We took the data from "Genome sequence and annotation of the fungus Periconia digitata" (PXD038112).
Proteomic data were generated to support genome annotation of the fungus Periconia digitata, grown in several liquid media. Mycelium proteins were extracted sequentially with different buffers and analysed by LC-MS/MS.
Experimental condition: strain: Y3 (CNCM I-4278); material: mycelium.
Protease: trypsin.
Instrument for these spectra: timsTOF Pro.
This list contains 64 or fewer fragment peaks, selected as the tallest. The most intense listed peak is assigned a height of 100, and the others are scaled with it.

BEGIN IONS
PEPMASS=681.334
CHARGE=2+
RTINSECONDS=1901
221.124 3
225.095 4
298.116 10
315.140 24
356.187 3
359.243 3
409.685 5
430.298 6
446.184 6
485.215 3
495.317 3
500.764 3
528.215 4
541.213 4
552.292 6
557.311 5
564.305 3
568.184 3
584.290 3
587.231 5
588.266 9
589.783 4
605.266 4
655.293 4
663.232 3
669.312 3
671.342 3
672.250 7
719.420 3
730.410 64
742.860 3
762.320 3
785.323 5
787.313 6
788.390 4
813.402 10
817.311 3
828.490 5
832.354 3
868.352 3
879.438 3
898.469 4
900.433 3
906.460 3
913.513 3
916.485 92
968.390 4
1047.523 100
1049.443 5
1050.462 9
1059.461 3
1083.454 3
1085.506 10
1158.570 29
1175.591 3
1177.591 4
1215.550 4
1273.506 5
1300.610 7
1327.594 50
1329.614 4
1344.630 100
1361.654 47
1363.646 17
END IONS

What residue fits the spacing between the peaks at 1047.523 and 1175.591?
For a gap of 128.068, the match is glutamine (Q), with residue mass 128.059.

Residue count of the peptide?
11 residues in total.

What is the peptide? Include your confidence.
WQMWGNEAIVK
ID confidence: 0.99
Alternative assignments: n/a

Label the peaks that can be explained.
1047.523 y9; 916.485 y8; 730.410 y7; 1361.654 precursor; 1158.570 y10-NH3; 315.140 b2; 298.116 b2-NH3; 672.250 b5-NH3; 446.184 b3; 430.298 y4; 785.323 b6-H2O; 1215.550 b10; 898.469 y8-H2O; 1175.591 y10